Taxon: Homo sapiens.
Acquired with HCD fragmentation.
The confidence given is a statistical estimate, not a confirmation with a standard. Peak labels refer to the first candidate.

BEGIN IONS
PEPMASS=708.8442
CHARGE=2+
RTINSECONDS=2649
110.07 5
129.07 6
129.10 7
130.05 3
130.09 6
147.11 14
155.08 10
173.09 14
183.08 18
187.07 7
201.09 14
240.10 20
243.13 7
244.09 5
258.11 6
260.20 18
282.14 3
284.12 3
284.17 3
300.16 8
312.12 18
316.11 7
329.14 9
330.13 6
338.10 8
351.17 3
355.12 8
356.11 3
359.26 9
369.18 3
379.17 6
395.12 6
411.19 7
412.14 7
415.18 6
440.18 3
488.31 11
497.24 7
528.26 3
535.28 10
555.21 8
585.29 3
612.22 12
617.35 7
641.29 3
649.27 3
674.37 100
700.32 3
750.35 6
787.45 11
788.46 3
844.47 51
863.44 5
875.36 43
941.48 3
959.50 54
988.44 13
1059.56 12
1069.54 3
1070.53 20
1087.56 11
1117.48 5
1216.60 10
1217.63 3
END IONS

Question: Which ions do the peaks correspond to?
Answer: y1 147.11, y2 260.20, y3 359.26, y4 488.31, y5 617.35, y6 674.37, y7 787.45, y8 844.47, y9 959.50, y10 1087.56, y11 1216.60, b2 201.09, b3 330.13, y1-H2O 129.10, y1-NH3 130.09, y10-H2O 1069.54, y10-NH3 1070.53, y10-H2O++ 535.28, b2-H2O 183.08, b3-H2O 312.12, b4-H2O 440.18, b5-H2O 555.21, b6-H2O 612.22, a2 173.09, internal GE 187.07, internal EQ-H2O 240.10, internal QD 244.09, internal EQ 258.11, internal IGE-H2O 282.14, internal IGE 300.16, internal GEE 316.11, internal AEQ 329.14

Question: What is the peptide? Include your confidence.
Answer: EAEQDGIGEEVLK (near certain)

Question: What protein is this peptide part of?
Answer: 26S proteasome regulatory subunit 6A (PSMC3, P17980), residues 23 to 35.

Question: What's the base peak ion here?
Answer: The ion y6 gives the peak at m/z 674.37; it corresponds to the last 6 residues (GEEVLK), charge 1+.

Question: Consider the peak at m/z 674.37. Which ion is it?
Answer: That's y6 at m/z 674.37, in other words the last 6 residues (GEEVLK), charge 1+.